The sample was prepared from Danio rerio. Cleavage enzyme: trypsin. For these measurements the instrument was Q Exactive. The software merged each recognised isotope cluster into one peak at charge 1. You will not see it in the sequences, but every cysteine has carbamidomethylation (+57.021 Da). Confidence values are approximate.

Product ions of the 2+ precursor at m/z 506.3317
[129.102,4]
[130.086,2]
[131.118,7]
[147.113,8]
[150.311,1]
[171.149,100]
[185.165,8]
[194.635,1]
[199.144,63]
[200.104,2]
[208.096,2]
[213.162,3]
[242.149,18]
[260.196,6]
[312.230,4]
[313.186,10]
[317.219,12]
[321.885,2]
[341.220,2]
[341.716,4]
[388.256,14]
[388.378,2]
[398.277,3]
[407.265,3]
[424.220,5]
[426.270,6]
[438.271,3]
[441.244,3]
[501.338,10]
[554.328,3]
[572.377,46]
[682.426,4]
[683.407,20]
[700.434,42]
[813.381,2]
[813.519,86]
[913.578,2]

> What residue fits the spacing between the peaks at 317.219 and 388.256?
With a residue mass of 71.037, alanine (A) matches the gap of 71.037.

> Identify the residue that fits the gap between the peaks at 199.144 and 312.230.
Here the gap is 113.086, a match for leucine or isoleucine (L/I) with its residue mass of 113.084.

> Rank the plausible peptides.
  VVIQALAGLK - 99%

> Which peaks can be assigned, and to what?
- a2, 171.149
- y8, 813.519
- b2, 199.144
- y6, 572.377
- y7, 700.434
- y7-NH3, 683.407
- int(IQ), 242.149
- y4, 388.256
- y3, 317.219
- int(IQA), 313.186
- y5, 501.338
- int(VI-CO), 185.165
- y1, 147.113
- int(IQAL), 426.270
- y2, 260.196
- y1-H2O, 129.102
- b3, 312.230
- y8++, 407.265
- int(VI), 213.162
- int(QA), 200.104
- int(VIQ), 341.220
- y1-NH3, 130.086

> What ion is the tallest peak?
The ion a2 gives the peak at m/z 171.149; it corresponds to the first 2 residues (VV), charge 1+, minus CO.

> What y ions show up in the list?
y1, y2, y3, y4, y5, y6, y7 and y8.

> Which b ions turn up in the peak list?
b2 and b3.

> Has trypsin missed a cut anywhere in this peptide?
None were missed.